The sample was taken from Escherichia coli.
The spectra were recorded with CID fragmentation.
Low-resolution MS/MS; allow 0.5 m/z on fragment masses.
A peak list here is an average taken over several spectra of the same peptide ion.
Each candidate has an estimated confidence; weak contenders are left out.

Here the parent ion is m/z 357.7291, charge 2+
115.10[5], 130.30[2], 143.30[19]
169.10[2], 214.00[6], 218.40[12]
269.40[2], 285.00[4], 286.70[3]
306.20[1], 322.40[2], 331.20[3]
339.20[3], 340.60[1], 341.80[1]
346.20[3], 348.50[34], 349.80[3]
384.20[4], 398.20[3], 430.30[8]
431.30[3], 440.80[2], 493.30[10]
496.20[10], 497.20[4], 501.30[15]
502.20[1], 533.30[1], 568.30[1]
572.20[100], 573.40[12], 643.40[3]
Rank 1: AAAAVLAK (very strong, 99%)
Modified residues: none
Formula: C32H59N9O9
From protein: Protein GlcG (glcG, P0AEQ1)
Stretches of unproven order: none
Fragment ions: a2 = 115.10, b2 = 143.30, b3 = 214.00, y2 = 218.40, b4 = 285.00, y6^2 = 286.70, y3 = 331.20, prec-H2O^2 = 348.50, b5 = 384.20, y4 = 430.30, y4 iso1 = 431.30, y5 = 501.30, y5 iso1 = 502.20, b7 = 568.30, y6 = 572.20, y7 = 643.40